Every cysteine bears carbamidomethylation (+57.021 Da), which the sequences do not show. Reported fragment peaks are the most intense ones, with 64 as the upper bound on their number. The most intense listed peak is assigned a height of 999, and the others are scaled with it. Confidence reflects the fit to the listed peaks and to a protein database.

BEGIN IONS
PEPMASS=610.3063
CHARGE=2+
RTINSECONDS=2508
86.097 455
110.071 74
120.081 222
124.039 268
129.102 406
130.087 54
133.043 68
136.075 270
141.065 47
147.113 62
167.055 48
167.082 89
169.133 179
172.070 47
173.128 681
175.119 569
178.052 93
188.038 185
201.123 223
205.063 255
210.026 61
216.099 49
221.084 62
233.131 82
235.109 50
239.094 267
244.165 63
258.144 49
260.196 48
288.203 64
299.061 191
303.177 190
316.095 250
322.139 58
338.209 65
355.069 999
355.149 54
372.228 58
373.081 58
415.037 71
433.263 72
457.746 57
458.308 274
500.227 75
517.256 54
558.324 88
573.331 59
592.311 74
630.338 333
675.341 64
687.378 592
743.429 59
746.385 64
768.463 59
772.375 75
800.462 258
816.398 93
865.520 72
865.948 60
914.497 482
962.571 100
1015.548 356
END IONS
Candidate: GM[Oxidation]TNINDGLLR
Reliability: near certain
Modified residues: oxidation on M2
Elemental formula: C49H86N16O18S
Calculated monoisotopic mass: 1218.6027 Da
Mass error: -3.8 ppm
Cleavages seen: 8 of 10
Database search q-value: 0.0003
From protein: Inter-alpha-trypsin inhibitor heavy chain H3 (ITIH3, Q06033)
Residues: 358-368
Neutral mass: 1218.598 Da
Assignments: 86.097 -> L/I immonium, 141.065 -> b2-CH4SO, 175.119 -> y1, 205.063 -> b2, 288.203 -> y2, 458.308 -> y4, 573.331 -> y5, 687.378 -> y6, 800.462 -> y7, 914.497 -> y8, 1015.548 -> y9

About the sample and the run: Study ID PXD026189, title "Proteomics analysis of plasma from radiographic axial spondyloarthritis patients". The sample derives from Homo sapiens. Experimental condition: material: depleted plasma; treatment: adalimumab; clinical group: axial spondyloarthritis, non-responder. Protease: trypsin. Instrument used: Q Exactive HF.